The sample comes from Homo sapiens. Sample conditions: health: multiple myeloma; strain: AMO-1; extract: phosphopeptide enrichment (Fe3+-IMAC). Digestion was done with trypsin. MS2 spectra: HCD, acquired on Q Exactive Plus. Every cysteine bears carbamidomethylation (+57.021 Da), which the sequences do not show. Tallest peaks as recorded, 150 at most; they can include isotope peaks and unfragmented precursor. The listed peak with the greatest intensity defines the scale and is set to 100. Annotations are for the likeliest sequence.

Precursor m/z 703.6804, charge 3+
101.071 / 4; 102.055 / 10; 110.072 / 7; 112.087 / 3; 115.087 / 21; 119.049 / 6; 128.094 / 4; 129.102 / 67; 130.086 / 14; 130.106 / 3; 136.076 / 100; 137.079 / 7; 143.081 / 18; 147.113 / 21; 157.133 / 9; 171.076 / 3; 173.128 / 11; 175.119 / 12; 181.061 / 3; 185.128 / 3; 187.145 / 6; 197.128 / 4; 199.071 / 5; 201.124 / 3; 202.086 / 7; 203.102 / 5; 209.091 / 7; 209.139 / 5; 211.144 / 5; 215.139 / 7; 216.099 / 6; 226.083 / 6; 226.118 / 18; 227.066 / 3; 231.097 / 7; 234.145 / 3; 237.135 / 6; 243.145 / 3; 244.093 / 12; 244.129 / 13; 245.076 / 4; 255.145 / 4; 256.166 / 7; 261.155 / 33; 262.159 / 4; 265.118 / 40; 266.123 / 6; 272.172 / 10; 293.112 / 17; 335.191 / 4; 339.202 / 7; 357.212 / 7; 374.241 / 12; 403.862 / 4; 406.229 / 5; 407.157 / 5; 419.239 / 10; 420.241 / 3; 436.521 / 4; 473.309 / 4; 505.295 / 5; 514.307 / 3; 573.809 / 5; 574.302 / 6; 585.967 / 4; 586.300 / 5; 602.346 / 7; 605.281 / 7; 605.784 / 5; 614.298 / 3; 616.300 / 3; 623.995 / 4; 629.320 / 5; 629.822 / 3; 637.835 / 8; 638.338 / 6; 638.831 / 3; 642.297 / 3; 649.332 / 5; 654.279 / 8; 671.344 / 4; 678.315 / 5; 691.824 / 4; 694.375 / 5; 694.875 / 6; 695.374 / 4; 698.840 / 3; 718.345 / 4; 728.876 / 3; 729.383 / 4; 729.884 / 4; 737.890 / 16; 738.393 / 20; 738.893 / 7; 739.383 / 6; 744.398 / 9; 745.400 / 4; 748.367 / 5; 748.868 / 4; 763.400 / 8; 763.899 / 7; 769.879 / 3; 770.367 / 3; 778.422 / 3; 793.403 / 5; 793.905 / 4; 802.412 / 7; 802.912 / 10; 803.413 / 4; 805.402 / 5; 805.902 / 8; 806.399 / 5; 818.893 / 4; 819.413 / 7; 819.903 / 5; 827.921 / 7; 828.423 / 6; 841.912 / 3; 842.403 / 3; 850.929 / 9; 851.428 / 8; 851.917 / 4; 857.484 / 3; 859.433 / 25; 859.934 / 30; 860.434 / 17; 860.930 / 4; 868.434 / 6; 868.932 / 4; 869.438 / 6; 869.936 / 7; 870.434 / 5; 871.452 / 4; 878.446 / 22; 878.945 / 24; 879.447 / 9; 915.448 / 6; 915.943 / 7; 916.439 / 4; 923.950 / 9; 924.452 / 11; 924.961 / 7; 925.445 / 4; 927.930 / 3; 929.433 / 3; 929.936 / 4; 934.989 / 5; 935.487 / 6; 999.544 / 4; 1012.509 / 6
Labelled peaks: y1 = 147.11; y2 = 261.16; y3 = 374.24; y4 = 473.31; y5 = 602.35; b2 = 143.08; b3 = 256.17; b4 = 357.21; b8 = 871.45; b9 = 999.54; y1-H2O = 129.10; y1-NH3 = 130.09; y2-H2O = 243.15; y2-NH3 = 244.13; y8-H3PO4 = 915.45; y9-H3PO4 = 1012.51; y13-H3PO4++ = 763.40; y14-H3PO4++ = 827.92; y15-H3PO4++ = 878.45; y16-H3PO4++ = 934.99; b4-H2O = 339.20; b14-H3PO4++ = 769.88; b15-H3PO4++ = 819.41; b16-H2O++ = 915.94; a2 = 115.09; internal TQRK = 514.31; immonium Q = 101.07; immonium E = 102.06; immonium R-NH3 = 112.09; y1-H2O M+1 = 130.11; y2 M+1 = 262.16; y13-H3PO4++ M+1 = 763.90; y14-H3PO4++ M+1 = 828.42; y15-H3PO4++ M+1 = 878.95; y15-H3PO4++ M+2 = 879.45; b16-H2O++ M+1 = 916.44; y16-H3PO4++ M+1 = 935.49
Sequence: AAITETQRKPS[+79.9663]EDEVLNK (98%)
Calculated mass: 2108.0151 Da | From protein: EH domain-binding protein 1 (EHBP1, Q8NDI1) | Protein's organism: Homo sapiens